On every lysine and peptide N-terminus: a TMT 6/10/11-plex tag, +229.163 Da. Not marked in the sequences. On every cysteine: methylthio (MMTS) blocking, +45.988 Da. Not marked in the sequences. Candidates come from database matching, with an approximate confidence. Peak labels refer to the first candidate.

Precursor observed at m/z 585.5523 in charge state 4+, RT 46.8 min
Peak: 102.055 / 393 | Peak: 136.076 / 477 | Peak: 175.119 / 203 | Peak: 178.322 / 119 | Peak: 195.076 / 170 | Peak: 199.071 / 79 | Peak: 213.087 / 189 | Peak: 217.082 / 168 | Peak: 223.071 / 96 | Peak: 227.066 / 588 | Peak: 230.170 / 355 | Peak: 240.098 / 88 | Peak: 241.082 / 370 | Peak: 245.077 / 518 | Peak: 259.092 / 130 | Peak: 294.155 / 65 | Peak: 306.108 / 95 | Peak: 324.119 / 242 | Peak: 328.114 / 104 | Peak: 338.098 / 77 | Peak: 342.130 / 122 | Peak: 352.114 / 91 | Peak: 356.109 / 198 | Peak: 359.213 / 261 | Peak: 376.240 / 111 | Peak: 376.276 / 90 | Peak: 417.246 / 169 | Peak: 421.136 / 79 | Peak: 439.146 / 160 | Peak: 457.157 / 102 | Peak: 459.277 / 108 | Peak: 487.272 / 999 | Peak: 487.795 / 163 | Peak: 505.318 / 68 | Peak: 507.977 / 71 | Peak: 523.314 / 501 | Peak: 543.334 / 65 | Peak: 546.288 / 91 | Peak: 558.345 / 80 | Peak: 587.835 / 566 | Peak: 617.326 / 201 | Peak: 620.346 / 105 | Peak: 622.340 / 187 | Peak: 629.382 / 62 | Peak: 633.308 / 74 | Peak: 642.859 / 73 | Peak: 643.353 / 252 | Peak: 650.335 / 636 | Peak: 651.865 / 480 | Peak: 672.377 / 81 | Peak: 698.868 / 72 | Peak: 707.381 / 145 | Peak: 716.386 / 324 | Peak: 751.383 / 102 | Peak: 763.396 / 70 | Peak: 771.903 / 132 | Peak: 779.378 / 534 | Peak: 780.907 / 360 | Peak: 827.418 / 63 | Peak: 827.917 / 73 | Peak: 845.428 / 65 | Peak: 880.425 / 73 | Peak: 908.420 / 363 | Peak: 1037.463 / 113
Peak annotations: imm. E = 102.055, imm. Y = 136.076, y1+ = 175.119, tag ion = 230.170, internal EE-H2O = 241.082, internal EE = 259.092, b1+ = 359.213, y3+ = 417.246, a2+ = 459.277, b2+ = 487.272, y6++ = 487.795, y7++ = 523.314, y4+ = 546.288, internal EAK = 558.345, y8++ = 587.835, y5+ = 617.326, a3+ = 622.340, internal EAKA = 629.382, b3-NH3+ = 633.308, y9-H2O++ = 642.859, y9-NH3++ = 643.353, b3+ = 650.335, y9++ = 651.865, y10-H2O++ = 707.381, y10++ = 716.386, a4+ = 751.383, y11-H2O++ = 771.903, b4+ = 779.378, y11++ = 780.907, y12++ = 845.428, a5+ = 880.425, b5+ = 908.420, b6+ = 1037.463
Peptide matches:
* EQYEEEQEAKAELQ[Deamidated]R - 98%
PTMs: deamidation on Q14; Elemental formula: C94[13C]8H161N23[15N]2O37; Precursor error: +4.6 ppm; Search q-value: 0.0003

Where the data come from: The sample comes from Mus musculus. Sample conditions: strain: C57BL/6J; material: quadriceps muscle; extract: TiO2 phosphopeptide enrichment (acetyl-lysine flow-through); sex: male; mixed groups: young, aged, aged + Corylin, pooled reference. Cleavage enzyme: trypsin. Acquisition instrument: Orbitrap Fusion Lumos.